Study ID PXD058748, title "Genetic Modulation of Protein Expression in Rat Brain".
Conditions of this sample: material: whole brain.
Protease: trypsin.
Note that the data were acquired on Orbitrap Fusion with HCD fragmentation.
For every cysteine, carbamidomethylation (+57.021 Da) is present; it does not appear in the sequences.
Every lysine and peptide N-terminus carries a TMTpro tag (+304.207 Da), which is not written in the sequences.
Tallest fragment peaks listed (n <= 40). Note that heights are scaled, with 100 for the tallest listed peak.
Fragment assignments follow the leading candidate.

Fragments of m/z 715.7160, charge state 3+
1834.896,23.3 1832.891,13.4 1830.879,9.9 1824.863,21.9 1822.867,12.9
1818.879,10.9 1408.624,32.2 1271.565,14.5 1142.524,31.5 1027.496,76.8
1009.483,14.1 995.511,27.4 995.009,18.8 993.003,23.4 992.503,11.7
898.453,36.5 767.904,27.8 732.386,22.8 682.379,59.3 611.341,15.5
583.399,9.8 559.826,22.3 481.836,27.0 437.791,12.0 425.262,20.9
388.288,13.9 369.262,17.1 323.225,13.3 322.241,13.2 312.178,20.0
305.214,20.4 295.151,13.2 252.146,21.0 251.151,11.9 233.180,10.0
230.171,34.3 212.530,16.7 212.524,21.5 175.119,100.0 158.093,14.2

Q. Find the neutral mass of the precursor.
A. Neutral mass: 2144.126 Da; formula: (m/z − 1.00728) × 3.

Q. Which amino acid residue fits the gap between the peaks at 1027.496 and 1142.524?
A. The peaks are 115.028 apart, matching aspartate (D) with residue mass 115.027.

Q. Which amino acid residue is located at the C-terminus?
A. Arginine (R).

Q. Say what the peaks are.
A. y1 175.119, y2 312.178, y3 425.262, y4 611.341, y5 682.379, y7 898.453, y8 1027.496, y9 1142.524, y10 1271.565, y11 1408.624, b1^2+ 369.262, b2^2+ 437.791, b4^2+ 559.826, b7^2+ 732.386, b8^2+ 767.904, y1-NH3 158.093, y2-NH3 295.151, y8-H2O 1009.483, int. LH 251.151, intact tag 305.214

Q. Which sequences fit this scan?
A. {"KHEDESEAWLHR": 0.99}

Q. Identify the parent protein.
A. A-type potassium channel modulatory protein DPP6 (Dpp6, P46101), residues 415 to 426.

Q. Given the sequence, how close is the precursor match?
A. theoretical_mz=715.7159; error=+0.1 ppm.

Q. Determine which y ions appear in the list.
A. y1, y2, y3, y4, y5, y7, y8, y9, y10 and y11.

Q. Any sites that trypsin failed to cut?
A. The count is 1, after K1.